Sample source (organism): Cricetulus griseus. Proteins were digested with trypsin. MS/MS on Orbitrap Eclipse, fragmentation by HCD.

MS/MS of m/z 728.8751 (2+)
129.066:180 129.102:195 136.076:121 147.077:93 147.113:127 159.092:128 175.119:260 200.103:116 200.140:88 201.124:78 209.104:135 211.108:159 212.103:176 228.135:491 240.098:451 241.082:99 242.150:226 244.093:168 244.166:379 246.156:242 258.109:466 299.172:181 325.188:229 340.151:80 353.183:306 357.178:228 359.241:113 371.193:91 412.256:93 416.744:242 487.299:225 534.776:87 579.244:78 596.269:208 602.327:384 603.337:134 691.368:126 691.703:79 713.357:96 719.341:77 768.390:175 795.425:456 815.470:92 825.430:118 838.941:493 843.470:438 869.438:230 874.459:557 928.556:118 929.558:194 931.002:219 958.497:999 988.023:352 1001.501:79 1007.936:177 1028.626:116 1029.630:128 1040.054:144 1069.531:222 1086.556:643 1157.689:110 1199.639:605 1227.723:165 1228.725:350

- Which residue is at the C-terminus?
  It is arginine (R).

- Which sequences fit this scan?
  {"EQLQDLQDQIAR": "very high, 99%"}

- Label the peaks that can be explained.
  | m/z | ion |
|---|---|
| 175.119 | y1 |
| 246.156 | y2 |
| 359.241 | y3 |
| 487.299 | y4 |
| 602.327 | y5 |
| 843.470 | y7 |
| 958.497 | y8 |
| 1086.556 | y9 |
| 1199.639 | y10 |
| 258.109 | b2 |
| 371.193 | b3 |
| 713.357 | y6-NH3 |
| 1069.531 | y9-NH3 |
| 534.776 | y9-H2O(2+) |
| 240.098 | b2-H2O |
| 241.082 | b2-NH3 |
| 353.183 | b3-H2O |
| 596.269 | b5-H2O |
| 242.150 | internal-QL |
| 244.093 | internal-QD |
| 357.178 | internal-LQD |